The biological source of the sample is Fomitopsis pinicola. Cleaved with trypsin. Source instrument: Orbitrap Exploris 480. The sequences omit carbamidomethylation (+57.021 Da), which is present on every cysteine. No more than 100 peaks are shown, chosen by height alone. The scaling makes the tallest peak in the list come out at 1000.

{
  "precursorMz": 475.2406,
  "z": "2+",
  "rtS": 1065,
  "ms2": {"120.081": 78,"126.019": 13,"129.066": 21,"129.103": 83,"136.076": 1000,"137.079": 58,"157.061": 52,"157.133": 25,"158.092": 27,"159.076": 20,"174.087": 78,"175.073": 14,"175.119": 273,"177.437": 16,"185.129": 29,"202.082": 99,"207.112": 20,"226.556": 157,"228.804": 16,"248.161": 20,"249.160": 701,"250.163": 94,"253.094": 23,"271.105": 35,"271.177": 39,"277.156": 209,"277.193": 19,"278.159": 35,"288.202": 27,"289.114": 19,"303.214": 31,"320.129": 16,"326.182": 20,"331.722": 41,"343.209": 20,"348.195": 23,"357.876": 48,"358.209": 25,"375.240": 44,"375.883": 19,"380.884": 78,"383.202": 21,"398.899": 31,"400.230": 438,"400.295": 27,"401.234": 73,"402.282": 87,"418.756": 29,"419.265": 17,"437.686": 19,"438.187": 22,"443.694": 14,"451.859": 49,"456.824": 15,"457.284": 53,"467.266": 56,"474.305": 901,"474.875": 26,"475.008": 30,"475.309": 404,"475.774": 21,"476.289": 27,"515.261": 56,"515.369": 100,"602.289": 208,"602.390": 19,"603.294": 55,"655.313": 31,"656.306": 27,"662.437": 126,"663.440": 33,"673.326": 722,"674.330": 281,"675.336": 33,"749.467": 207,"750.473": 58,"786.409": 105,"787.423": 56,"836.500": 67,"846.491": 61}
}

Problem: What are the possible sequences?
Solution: YLASDGPAR - almost certain, 99%

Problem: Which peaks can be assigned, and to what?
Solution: 136.076 Y immonium; 137.079 Y immonium M+1; 157.133 int LA-28; 158.092 y1-17; 159.076 int AS; 175.119 y1; 185.129 int LA; 249.160 a2; 250.163 a2 M+1; 277.156 b2; 278.159 b2 M+1; 326.182 y3-17; 343.209 y3; 348.195 b3; 383.202 y4-17; 400.230 y4; 401.234 y4 M+1; 515.261 y5; 602.289 y6; 603.294 y6 M+1; 655.313 y7-18; 656.306 y7-17; 673.326 y7; 674.330 y7 M+1; 675.336 y7 M+2; 786.409 y8
Probable second peptide in the scan: NSSFIVKR, charge 2, m/z 475.77; its peaks: 202.082 b2; 289.114 b3; 303.214 y2; 402.282 y3; 515.369 y4; 662.437 y5; 749.467 y6; 836.500 y7